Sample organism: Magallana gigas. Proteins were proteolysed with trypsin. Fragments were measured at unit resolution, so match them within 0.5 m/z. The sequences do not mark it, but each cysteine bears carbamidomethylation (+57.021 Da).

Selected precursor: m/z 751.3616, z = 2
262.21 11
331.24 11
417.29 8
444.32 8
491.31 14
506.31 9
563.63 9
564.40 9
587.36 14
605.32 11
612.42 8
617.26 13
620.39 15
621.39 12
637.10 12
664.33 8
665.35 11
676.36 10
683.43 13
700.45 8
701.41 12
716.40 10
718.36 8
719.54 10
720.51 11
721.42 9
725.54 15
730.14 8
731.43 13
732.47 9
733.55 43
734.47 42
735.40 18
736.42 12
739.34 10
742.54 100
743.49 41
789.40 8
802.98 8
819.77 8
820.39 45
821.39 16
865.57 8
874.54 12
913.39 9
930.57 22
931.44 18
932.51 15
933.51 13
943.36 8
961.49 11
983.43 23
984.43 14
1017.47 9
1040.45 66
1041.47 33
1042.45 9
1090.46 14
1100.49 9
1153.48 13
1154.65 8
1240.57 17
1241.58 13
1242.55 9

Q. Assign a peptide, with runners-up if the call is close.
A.
- FNSLGYAEESSGLK (secure, 99%)

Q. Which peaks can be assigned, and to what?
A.
mz,ion
742.54,precursor-H2O++
1040.45,y10
820.39,y8
1041.47,y10 M+1
983.43,y9
1240.57,y12
821.39,y8 M+1
620.39,y6
984.43,y9 M+1
491.31,y5
1241.58,y12 M+1
1153.48,y11
665.35,b6-NH3
262.21,b2
1154.65,y11 M+1
664.33,b6-H2O
444.32,b4-H2O

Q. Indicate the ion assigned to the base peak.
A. m/z 742.54 is precursor-H2O++: the whole peptide after loss of water.

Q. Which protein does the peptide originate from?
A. Uncharacterized protein (CGI_10003461, K1R0F9), residues 293 to 306 (other genes whose proteins hold it: 2).

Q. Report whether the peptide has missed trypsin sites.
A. Zero missed sites.

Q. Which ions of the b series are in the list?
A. b2.